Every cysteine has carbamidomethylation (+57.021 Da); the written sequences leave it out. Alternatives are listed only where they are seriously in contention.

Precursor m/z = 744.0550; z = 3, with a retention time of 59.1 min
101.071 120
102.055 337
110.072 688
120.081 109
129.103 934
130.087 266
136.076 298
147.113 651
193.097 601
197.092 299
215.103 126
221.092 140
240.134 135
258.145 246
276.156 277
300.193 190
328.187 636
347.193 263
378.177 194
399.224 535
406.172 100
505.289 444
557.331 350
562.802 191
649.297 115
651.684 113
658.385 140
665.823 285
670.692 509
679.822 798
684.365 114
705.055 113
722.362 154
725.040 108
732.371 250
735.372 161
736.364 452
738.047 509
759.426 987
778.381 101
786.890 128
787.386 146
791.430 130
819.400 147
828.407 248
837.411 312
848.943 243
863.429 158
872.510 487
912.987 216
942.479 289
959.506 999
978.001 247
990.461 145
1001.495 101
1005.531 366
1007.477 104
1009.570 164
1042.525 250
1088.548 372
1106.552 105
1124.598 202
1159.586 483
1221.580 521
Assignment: GYGGAKDTIGSVDHITTPLAEK
Confidence: confident, 99%
Also possible: nothing close
PTMs: none
Molecular formula: C97H156N26O34
Mass error: +6.9 ppm
Share of listed intensity explained: 76%
Backbone bonds with an ion: 17 of 21
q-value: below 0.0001
Residues whose order the peaks leave open: G4-A5, T8-I9, G10-S11, P18-L19
Peak labels: y7 759.426, y1-H2O 129.103, b14++ 679.822, imm. H 110.072, y1 147.113, a2 193.097, b13 1221.580, y20+++ 670.692, precursor-H2O+++ 738.047, y8 872.510, b15++ 736.364, y9++ 505.289, b12-H2O 1088.548, y20++ 1005.531, y5 557.331, imm. E 102.055, b17++ 837.411, imm. Y 136.076, b19++ 942.479, y2 276.156, y1-NH3 130.087, y3 347.193, b21++ 1042.525, b17-H2O++ 828.407, b20++ 978.001, y2-H2O 258.145, y16++ 848.943, y17++ 912.987, y10 1124.598, a5 378.177, y10++ 562.802, y9 1009.570, b9 863.429, b16++ 13C 787.386, b11-NH3 990.461, b2 221.092, y6 658.385, y15++ 791.430, b16++ 786.890, internal VD 215.103, b7 649.297, y13++ 684.365, y19+++ 651.684, y21+++ 725.040, b12 1106.552, b11 1007.477, b16-NH3++ 778.381, b5 406.172

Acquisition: Sample details: material: tempeh; extract: SDS lysate, S-Trap tryptic peptides. Peptides were produced with trypsin as the protease. Recorded with HCD fragmentation (instrument: Orbitrap Exploris 480).